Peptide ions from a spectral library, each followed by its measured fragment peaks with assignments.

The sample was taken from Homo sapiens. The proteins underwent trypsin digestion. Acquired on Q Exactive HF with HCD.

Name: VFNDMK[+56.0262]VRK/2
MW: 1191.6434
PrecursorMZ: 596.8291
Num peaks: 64
84.082 130 immonium K-NH3
86.097 121
87.056 38 immonium N
105.165 31
110.072 46
120.071 27
120.081 703 immonium F
129.103 123 y1-H2O
130.087 33 y1-NH3
140.107 203
143.118 28
147.113 70 y1
171.113 37
175.120 79
185.165 63
217.098 28
219.150 867 a2
219.175 28
228.135 46
230.077 49 int ND
247.145 299 b2
262.118 85 int FN
303.206 85
303.240 83
315.203 93
359.227 44 y5++
361.186 34 b3
377.146 84 int FND
402.283 107 y3
416.739 56 y6++
425.770 69
426.266 46
465.248 61 y7-NH3++
473.762 272 y7++
476.218 53 b4
510.818 33
511.319 42
538.289 29 y8-H2O++
538.785 79 y8-NH3++
546.336 35
546.836 43
547.294 549 y8++
552.783 36
586.405 189 y4
587.818 27
588.315 62 prec-NH3++
704.374 46
713.466 57
717.445 357 y5
720.349 37
721.349 39
800.403 26
818.419 126
832.474 325 y6
850.528 71
912.452 26
928.516 36
929.492 155 y7-NH3
946.517 999 y7
957.478 31
978.534 29
1076.558 63 y8-NH3
1093.583 204 y8
1104.552 36
ID confidence: fairly confident

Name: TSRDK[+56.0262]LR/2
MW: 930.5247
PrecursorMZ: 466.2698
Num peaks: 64
70.066 492
72.082 109
74.061 337 a1
84.045 152
84.082 698
86.097 530 immonium L/I
88.040 205 immonium D
102.056 195
110.072 104
112.087 152 immonium R-NH3
115.087 229
116.071 84
129.103 405
136.076 199
140.107 999
147.112 92
155.118 96
157.134 78
158.093 163 y1-NH3
161.092 125 a2
175.119 830 y1
183.113 103
189.087 94 b2
200.140 819
201.124 166
203.139 94
217.173 108
228.135 162
235.155 94
263.150 185
284.682 148
303.226 79
316.225 92
354.203 92
359.241 140
364.206 82
385.243 101
400.194 74
406.205 120
435.751 132
444.258 911
448.260 97
448.752 134
456.771 248
457.268 442 prec-H2O++
460.216 248 b4
471.308 167
472.325 280 y3
545.304 425
562.364 109
568.359 225
587.354 227 y4
628.309 190
644.336 123 b5
647.346 123
699.349 106
704.370 855
726.423 127 y5-NH3
729.430 149 a6
745.419 91
757.418 128 b6
775.435 78
813.456 116 y6-NH3
827.440 123
ID confidence: fairly confident

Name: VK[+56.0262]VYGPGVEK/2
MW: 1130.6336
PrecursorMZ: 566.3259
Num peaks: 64
84.082 476 immonium K-NH3
86.097 171
117.103 49
120.082 132
126.092 73
129.103 194 y1-H2O
130.087 49 y1-NH3
136.076 295 immonium Y
140.108 999
147.114 111 y1
154.087 47
157.135 75
175.120 111
185.129 46
193.098 624 int YG-CO
207.113 144
213.125 137
221.093 190 int YG
235.109 56
240.134 41
244.167 47
256.203 253 a2
258.146 72 y2-H2O
267.171 163 b2-NH3
276.156 94 y2
282.183 36
283.177 45
284.198 904 b2
290.115 105
303.236 39
308.126 75
311.172 38 int GPGV
321.665 39
375.203 55
383.194 38 int PGVE
383.267 192 b3
404.203 37
409.187 45
440.214 49
446.240 71
447.719 126
465.273 60
474.236 65
476.245 113
516.793 85 y9++
517.367 107
517.859 40
529.301 278 y5
545.310 49
557.768 42
573.300 59
577.297 260
586.322 469 y6
603.278 48
678.344 468
749.386 711 y7
757.430 38 b7
825.412 251
847.422 51
848.454 900 y8
894.435 71
912.446 416
929.529 37
1032.588 98
ID confidence: fairly confident